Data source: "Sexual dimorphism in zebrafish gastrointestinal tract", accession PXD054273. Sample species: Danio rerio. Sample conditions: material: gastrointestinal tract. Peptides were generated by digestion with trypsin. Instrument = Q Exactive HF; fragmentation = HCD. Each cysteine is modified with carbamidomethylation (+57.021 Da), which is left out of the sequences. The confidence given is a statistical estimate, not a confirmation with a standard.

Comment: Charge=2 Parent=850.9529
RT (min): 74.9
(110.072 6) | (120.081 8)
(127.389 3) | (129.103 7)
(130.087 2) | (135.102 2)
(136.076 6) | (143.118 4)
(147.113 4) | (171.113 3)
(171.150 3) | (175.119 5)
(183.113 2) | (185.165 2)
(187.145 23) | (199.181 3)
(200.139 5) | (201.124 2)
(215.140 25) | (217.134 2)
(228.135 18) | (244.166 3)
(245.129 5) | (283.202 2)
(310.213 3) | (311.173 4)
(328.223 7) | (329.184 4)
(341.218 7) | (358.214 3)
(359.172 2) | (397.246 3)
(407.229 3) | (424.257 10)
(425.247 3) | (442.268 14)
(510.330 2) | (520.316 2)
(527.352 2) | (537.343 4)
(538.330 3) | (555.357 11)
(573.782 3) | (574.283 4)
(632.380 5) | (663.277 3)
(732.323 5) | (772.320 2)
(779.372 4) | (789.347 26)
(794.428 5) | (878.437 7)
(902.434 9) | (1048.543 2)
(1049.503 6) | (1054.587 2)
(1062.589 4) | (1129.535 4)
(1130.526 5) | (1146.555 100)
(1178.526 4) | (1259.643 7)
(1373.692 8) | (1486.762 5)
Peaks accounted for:
1146.56: y9
789.35: y6
215.14: b2
187.15: a2
228.14: internal LN
442.27: b4
555.36: b5
424.26: b4-H2O
902.43: y7
120.08: Imm-F
1373.69: y11
341.22: internal ILN
1259.64: y10
328.22: b3
1049.50: y8
200.14: internal LN-CO
732.32: y5
245.13: internal PF
175.12: y1
1486.76: y12
143.12: internal IG-CO
537.34: b5-H2O
1129.54: y9-NH3
425.25: b4-NH3
573.78: y9²⁺
310.21: b3-H2O
538.33: b5-NH3
358.21: internal LPF
171.11: internal IG
772.32: y6-NH3
217.13: internal PF-CO
Proposed sequence: TILNLPFIGPCWNR - confident, 99%
Precursor error: +2.6 ppm
From protein: Uncharacterized protein isoform X1 (si:dkey-58f10.7, A0A8M2BCN1)